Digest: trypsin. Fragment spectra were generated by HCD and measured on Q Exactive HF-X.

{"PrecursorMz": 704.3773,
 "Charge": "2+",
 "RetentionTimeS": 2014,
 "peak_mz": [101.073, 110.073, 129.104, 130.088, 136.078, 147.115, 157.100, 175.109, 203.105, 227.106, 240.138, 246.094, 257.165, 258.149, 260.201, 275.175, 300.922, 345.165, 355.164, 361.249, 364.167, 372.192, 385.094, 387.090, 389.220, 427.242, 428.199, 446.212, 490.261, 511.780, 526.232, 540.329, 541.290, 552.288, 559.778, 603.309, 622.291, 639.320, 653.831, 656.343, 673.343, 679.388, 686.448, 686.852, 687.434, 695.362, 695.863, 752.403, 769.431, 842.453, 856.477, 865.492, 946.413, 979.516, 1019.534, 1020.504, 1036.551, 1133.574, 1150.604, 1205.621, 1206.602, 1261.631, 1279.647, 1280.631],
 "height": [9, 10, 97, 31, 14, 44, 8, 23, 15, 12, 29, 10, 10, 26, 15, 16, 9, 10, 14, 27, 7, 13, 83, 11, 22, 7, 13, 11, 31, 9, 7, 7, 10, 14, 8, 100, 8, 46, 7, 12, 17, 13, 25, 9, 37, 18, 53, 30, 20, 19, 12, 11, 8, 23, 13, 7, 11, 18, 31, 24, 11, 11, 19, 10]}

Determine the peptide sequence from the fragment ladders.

A precursor at m/z 704.3773 with charge 2+ means a neutral mass of 1406.740 Da.

Take water plus a proton (19.018) as the start and read the y series from the C-terminus:
y1 147.115: +128.097 = K
y2 275.175: +128.060 = Q
y3 389.220: +114.045 = N
y4 552.288: +163.068 = Y
y5 639.320: +87.032 = S
y6 752.403: +113.083 = L/I
y7 865.492: +113.089 = L/I
y9 1036.551: +171.059 = a gap that fits G + N (order open)
y10 1150.604: +114.053 = N
y11 1279.647: +129.043 = E
Spacing between the final y ion and MH+: 128.10 = K

b ions read from the N-terminal end; the starting point is a proton (1.007):
b2 258.149: +257.142 = a gap that fits E + K, or R + T (order open)
b3 372.192: +114.043 = N
b? 656.343: +284.151 = a gap that fits Q + R (order open)
b? 769.431: +113.088 = L/I
b? 856.477: +87.046 = S
b? 1019.534: +163.057 = Y
b? 1133.574: +114.040 = N
b? 1261.631: +128.057 = Q
What remains between the final b ion and the whole peptide (MH+, less water)? 128.11 = K

Combined: KEN[171.059 Da]LLSYNQK. These steps give only the mass of each gap. Leu and Ile weigh the same, so both are written L.

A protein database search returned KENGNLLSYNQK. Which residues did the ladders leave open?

GN accounts for the 171.059 gap (calc. 171.064).
Its calculated mass is 1406.715 Da, and the precursor gives 1406.740.

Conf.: 99%
Annotated peaks: 129.10 (y1-18) | 695.86 (p-17^2+) | 639.32 (y5) | 147.12 (y1) | 130.09 (y1-17) | 1150.60 (y10) | 752.40 (y6) | 240.14 (b2-18) | 258.15 (b2) | 389.22 (y3) | 769.43 (b7) | 1279.65 (y11) | 695.36 (p-18^2+) | 1133.57 (b10) | 275.18 (y2) | 552.29 (y4) | 355.16 (b3-17) | 136.08 (immonium Y) | 1019.53 (b9) | 372.19 (b3) | 856.48 (b8) | 656.34 (b6) | 1036.55 (y9) | 865.49 (y7) | 1261.63 (b11) | 257.17 (y2-18) | 101.07 (immonium Q) | 622.29 (y5-17) | 526.23 (b5-17)